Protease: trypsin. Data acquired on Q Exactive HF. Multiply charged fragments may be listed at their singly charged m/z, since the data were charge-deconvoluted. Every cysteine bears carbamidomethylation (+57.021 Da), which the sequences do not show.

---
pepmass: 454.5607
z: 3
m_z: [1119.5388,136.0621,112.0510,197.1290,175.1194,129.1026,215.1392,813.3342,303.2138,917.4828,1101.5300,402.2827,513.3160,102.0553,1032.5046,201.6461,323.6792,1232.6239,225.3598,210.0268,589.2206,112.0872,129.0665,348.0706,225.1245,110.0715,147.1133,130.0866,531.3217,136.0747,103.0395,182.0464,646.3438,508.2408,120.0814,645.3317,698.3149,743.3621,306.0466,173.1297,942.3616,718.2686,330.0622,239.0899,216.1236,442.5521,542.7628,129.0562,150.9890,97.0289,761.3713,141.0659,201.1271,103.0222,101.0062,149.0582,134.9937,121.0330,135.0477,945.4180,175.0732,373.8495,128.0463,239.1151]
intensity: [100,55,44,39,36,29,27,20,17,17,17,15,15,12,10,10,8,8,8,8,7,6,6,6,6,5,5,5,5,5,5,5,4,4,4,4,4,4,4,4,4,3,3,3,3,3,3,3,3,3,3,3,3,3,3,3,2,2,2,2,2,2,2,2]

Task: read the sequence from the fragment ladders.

A precursor at m/z 454.5607 with charge 3+ means a neutral mass of 1360.660 Da.

y series (read from the C-terminus; start 19.018, water plus a proton):
y1 175.1194: +156.1016 = R
y2 303.2138: +128.0944 = K
y3 402.2827: +99.0689 = V
y4 531.3217: +129.0390 = E
y5 646.3438: +115.0221 = D
y6 761.3713: +115.0275 = D
y7 917.4828: +156.1115 = R
y8 1032.5046: +115.0218 = D
y9 1119.5388: +87.0342 = S
y10 1232.6239: +113.0851 = L/I
Delta mass, final y ion to intact peptide (MH+): 129.04 = E

Match: ELSDRDDEVKR, calculated mass 1360.658 Da. Caveat: nothing in these steps tells L from I.

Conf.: near certain
Peak identities: 1119.54 is y9+, 175.12 is y1+, 215.14 is a2+, 813.33 is b7-H2O+, 303.21 is y2+, 917.48 is y7+, 1101.53 is y9-H2O+, 402.28 is y3+, 513.32 is y4-H2O+, 102.06 is a1+, 1032.50 is y8+, 201.65 is y3++, 323.68 is y5++, 1232.62 is y10+, 112.09 is R-NH3 immonium, 225.12 is b2-H2O+, 531.32 is y4+, 646.34 is y5+, 508.24 is y8-NH3++, 698.31 is b6-H2O+, 743.36 is y6-H2O+, 761.37 is y6+, 373.85 is y9+++